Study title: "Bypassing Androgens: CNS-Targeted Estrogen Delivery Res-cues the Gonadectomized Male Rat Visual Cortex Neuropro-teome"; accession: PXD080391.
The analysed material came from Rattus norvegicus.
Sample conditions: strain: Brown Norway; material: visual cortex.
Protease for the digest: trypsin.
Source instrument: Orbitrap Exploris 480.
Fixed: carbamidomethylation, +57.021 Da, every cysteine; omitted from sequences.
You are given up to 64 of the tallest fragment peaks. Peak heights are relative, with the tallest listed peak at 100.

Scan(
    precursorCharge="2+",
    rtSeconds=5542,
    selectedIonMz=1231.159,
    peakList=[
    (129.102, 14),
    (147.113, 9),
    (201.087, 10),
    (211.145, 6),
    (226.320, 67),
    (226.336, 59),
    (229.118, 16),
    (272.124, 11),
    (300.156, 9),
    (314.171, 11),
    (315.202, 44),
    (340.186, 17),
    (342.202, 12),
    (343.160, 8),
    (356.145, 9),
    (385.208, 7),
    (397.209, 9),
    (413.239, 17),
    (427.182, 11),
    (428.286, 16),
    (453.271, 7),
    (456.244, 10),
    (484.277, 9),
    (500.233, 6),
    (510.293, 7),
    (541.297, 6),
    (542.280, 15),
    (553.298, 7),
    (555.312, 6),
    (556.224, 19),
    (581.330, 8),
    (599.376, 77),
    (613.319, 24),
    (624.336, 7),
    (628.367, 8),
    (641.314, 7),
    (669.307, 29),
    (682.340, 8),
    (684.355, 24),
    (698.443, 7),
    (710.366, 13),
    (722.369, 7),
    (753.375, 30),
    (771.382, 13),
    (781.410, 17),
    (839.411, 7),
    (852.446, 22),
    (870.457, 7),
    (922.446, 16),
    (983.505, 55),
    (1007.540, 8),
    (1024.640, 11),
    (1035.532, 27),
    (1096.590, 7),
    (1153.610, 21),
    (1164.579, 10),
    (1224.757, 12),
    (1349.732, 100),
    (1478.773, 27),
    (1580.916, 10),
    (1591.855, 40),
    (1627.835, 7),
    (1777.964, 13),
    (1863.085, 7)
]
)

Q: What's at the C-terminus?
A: Lysine (K)

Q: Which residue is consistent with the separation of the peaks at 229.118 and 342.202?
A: gap=113.084; residue=leucine or isoleucine (L/I); residue mass=113.084

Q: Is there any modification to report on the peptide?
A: No, none to report.

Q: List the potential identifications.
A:
1. EVLAEAASVLEPVGLPEEAELPAK - high, 95%

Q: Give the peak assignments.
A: {"1349.732": "y13", "983.505": "y9", "315.202": "y3", "1591.855": "y15", "753.375": "b8-H2O", "669.307": "int PEEAEL", "1478.773": "y14", "613.319": "b6", "684.355": "b7", "852.446": "b9-H2O", "1153.610": "y11", "556.224": "int PEEAE", "340.186": "int LEP", "413.239": "b4", "229.118": "b2", "428.286": "y4", "542.280": "b5", "129.102": "y1-H2O", "771.382": "b8", "1777.964": "y17", "342.202": "b3", "272.124": "int AEA", "427.182": "int PEEA", "314.171": "int LAE", "201.087": "int AE", "356.145": "int PEE", "397.209": "int GLPE", "147.113": "y1", "628.367": "y6", "343.160": "int AEAA", "385.208": "int LAEA", "1096.590": "y10", "870.457": "b9", "211.145": "int LP"}